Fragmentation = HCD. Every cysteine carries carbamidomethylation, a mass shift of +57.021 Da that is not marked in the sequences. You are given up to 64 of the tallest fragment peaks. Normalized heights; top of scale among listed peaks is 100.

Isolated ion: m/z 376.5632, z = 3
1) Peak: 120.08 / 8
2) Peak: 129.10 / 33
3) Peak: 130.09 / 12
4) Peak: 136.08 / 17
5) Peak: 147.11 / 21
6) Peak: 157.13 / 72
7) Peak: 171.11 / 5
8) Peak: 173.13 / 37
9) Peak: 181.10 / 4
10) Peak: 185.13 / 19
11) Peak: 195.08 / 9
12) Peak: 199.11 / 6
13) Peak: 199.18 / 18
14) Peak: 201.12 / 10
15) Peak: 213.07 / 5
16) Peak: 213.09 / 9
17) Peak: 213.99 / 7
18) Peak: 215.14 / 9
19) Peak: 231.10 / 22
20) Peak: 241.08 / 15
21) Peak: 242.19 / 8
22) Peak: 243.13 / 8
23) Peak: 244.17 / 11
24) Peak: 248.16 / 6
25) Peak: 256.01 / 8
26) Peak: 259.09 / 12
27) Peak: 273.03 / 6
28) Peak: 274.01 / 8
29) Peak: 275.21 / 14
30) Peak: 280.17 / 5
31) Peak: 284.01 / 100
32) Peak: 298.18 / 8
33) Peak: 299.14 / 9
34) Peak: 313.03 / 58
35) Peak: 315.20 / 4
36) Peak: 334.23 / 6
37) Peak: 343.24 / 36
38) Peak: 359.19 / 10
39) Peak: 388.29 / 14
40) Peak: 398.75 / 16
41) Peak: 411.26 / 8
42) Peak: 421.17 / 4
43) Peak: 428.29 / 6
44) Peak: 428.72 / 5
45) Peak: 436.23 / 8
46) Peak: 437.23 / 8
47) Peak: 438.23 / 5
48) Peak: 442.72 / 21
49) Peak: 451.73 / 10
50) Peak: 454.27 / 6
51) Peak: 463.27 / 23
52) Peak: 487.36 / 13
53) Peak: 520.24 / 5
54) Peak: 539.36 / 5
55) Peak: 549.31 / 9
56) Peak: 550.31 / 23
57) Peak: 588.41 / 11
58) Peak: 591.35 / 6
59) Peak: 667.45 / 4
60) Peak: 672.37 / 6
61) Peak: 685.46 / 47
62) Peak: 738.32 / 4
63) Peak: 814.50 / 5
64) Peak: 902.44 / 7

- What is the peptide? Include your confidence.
  1) ALEEPTVIKK | very high

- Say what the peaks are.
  [(129.10, "y1-H2O"), (130.09, "y1-NH3"), (147.11, "y1"), (157.13, "a2"), (185.13, "b2"), (275.21, "y2"), (280.17, "PTV-H2O internal"), (298.18, "PTV internal"), (334.23, "y6-H2O(2+)"), (343.24, "y6(2+)"), (388.29, "y3"), (398.75, "y7-H2O(2+)"), (411.26, "PTVI internal"), (463.27, "y8-H2O(2+)"), (487.36, "y4"), (539.36, "PTVIK internal"), (588.41, "y5"), (667.45, "y6-H2O"), (685.46, "y6"), (814.50, "y7")]